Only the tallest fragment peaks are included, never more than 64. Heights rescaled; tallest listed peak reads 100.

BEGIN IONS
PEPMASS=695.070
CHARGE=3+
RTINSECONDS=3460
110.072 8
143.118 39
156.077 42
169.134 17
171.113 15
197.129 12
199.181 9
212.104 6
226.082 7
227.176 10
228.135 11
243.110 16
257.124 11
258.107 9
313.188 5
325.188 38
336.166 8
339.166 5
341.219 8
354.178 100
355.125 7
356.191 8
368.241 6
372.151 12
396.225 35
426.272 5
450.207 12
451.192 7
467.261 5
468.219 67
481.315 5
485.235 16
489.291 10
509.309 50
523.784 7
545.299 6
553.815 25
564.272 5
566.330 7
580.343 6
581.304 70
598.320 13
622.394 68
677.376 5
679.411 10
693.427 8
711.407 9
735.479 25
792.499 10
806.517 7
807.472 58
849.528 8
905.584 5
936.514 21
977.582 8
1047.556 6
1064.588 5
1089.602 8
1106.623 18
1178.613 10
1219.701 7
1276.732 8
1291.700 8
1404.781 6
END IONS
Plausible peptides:
#1 AVPVQALLLNQELLLNPTH, probability 99%
Mods: none; Chemical formula: C95H159N25O27; Source protein: Beta-casein (CSN2, P05814); Stretches of unproven order: A1-V2, P3-A6, N10-Q11
Marked peaks: y(1)+ 156.077, y(2)+ 257.124, y(3)+ 354.178, y(4)+ 468.219, y(5)+ 581.304, y(7)+ 807.472, y(8)+ 936.514, y(10)+ 1178.613, y(11)+ 1291.700, y(12)+ 1404.781, b(2)+ 171.113, b(6)+ 566.330, b(7)+ 679.411, b(8)+ 792.499, b(9)+ 905.584, b(12)+ 1276.732, y(3)-H2O+ 336.166, y(4)-H2O+ 450.207, y(4)-NH3+ 451.192, y(5)-NH3+ 564.272, y(9)-NH3+ 1047.556, y(9)-H2O++ 523.784, a(2)+ 143.118, internal VP-CO 169.134, internal VP 197.129, internal LL-CO 199.181, internal NP 212.104, internal LL 227.176, internal VQ 228.135, internal NQ 243.110, internal QE 258.107, internal QAL 313.188, internal PVQ 325.188, internal LLN 341.219, internal LNQ 356.191, internal NQE 372.151, internal PVQA 396.225, internal QALL 426.272, internal LNQE 485.235, internal PVQAL 509.309, internal PVQALL 622.394, immonium H 110.072

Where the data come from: Organism(s): Homo sapiens. Acquired with HCD fragmentation.